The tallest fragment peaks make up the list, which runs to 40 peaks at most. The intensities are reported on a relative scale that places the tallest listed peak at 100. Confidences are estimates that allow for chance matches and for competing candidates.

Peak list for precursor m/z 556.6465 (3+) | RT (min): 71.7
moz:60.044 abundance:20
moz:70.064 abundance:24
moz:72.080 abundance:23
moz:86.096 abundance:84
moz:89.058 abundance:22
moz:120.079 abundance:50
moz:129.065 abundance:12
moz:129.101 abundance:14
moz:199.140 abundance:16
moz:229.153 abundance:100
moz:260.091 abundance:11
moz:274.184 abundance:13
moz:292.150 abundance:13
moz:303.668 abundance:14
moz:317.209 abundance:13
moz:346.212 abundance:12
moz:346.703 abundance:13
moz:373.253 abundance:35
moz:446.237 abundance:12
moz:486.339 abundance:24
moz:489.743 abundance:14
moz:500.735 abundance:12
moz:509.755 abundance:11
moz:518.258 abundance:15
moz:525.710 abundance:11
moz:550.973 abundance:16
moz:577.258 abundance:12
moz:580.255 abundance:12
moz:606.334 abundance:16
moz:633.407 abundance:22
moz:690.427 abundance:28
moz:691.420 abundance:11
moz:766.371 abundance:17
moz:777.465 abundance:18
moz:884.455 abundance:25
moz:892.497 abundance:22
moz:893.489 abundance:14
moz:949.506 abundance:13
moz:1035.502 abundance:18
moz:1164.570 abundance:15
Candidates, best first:
  GLHAINLGDSGFIVVR - 99%
Mods: none
Precursor mass error: +1.3 ppm
Intensity explained: 57%
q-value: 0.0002
From protein: Protein phosphatase (L484_009052, W9RJ97)
Position in protein: 279-294
Observed mass: 1666.918 Da
Fragment ions: Imm-L/I = 86.10 | Imm-F = 120.08 | y3 = 373.25 | y6 = 690.43 | y4 = 486.34 | Imm-V = 72.08 | y8 = 892.50 | y5 = 633.41 | Imm-S = 60.04 | b11 = 1035.50 | y7 = 777.47 | b6 = 606.33 | parent-NH3+++ = 550.97 | b11++ = 518.26 | b12-H2O = 1164.57 | b6++ = 303.67 | y2 = 274.18 | y5++ = 317.21 | y9 = 949.51 | b9++ = 446.24 | b11-NH3++ = 509.76

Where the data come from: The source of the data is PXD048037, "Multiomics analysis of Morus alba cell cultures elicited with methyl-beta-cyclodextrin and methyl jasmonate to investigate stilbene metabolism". Sample species: Morus alba. Recorded for this sample: material: suspension culture cells; extract: total protein, phenol extraction, tryptic digest; time: 72 h. Protease: trypsin. Recorded with CID fragmentation (instrument: 6550 iFunnel Q-TOF LC/MS).